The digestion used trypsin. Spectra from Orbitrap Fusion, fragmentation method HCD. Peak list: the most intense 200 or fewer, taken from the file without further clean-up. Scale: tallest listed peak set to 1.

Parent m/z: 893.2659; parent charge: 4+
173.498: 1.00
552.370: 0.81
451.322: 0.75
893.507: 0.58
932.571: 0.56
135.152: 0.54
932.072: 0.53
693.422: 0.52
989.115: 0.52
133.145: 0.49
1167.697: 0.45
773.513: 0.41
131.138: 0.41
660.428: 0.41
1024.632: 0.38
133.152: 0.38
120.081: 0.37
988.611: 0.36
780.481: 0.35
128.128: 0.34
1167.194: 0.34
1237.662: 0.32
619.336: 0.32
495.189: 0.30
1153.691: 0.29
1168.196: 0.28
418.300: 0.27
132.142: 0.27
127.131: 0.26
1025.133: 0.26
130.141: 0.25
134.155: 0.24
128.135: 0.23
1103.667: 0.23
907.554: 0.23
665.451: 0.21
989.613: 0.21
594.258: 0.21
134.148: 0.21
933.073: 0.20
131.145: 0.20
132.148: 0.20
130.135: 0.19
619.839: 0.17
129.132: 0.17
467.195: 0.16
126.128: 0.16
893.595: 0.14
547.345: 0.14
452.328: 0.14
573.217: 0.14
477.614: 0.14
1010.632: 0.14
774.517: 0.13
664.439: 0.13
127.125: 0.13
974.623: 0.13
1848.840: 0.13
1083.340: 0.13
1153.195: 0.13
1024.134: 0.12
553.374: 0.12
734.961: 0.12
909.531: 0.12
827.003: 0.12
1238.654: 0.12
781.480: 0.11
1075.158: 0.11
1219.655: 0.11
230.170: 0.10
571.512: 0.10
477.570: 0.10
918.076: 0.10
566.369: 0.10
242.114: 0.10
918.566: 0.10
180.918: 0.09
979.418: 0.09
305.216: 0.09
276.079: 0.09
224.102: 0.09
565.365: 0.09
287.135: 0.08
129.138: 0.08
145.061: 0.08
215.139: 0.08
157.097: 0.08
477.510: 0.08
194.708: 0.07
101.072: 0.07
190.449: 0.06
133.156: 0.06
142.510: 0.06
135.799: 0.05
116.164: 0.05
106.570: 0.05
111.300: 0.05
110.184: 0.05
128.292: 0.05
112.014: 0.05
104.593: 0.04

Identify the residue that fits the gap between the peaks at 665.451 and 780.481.
The interval measures 115.030 and matches aspartate (D), residue mass 115.027.

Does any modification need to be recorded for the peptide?
Yes - a TMTpro tag on the N-terminus and a TMTpro tag on K28.

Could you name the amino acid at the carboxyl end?
Lysine, symbol K.

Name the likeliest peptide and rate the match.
{"[+304.2071]-LELLPDTLLRPSPLLATGQPSGSEDLTK[+304.2071]": "99%"}

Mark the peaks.
| m/z | ion |
|---|---|
| 451.322 | y_1 |
| 552.370 | y_2 |
| 665.451 | y_3 |
| 780.481 | y_4 |
| 909.531 | y_5 |
| 1237.662 | y_9 |
| 619.336 | y_9^2+ |
| 418.300 | b_1 |
| 547.345 | b_2 |
| 660.428 | b_3 |
| 773.513 | b_4 |
| 734.961 | b_10^2+ |
| 827.003 | b_12^2+ |
| 932.072 | b_14^2+ |
| 988.611 | b_15^2+ |
| 1024.134 | b_16^2+ |
| 1167.194 | b_19^2+ |
| 1219.655 | y_9-H2O |
| 145.061 | internal SG |
| 215.139 | internal TL |
| 224.102 | internal PSG-H2O |
| 242.114 | internal PSG |
| 287.135 | internal TGQ |
| 573.217 | internal PSGSED |
| 101.072 | Imm-Q |
| 305.216 | cleaved tag |
| 126.128 | tag reporter |
| 127.125 | tag reporter |
| 127.131 | tag reporter |
| 128.128 | tag reporter |
| 128.135 | tag reporter |
| 129.132 | tag reporter |
| 129.138 | tag reporter |
| 130.135 | tag reporter |
| 130.141 | tag reporter |
| 131.138 | tag reporter |
| 131.145 | tag reporter |
| 132.142 | tag reporter |
| 132.148 | tag reporter |
| 133.145 | tag reporter |
| 133.152 | tag reporter |
| 133.156 | tag reporter |
| 134.148 | tag reporter |
| 134.155 | tag reporter |
| 135.152 | tag reporter |
| 452.328 | y_1 isotope |
| 553.374 | y_2 isotope |
| 619.839 | y_9^2+ isotope |
| 774.517 | b_4 isotope |
| 781.480 | y_4 isotope |
| 932.571 | b_14^2+ isotope |
| 933.073 | b_14^2+ 2nd isotope |
| 989.115 | b_15^2+ isotope |
| 989.613 | b_15^2+ 2nd isotope |
| 1167.697 | b_19^2+ isotope |
| 1168.196 | b_19^2+ 2nd isotope |

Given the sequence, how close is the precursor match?
The deviation from the calculated m/z of 893.2626 is +3.7 ppm.

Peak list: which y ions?
y1, y2, y3, y4, y5 and y9.

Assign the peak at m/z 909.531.
For m/z 909.531, the assignment is y_5: the last 5 residues (EDLTK), charge 1+.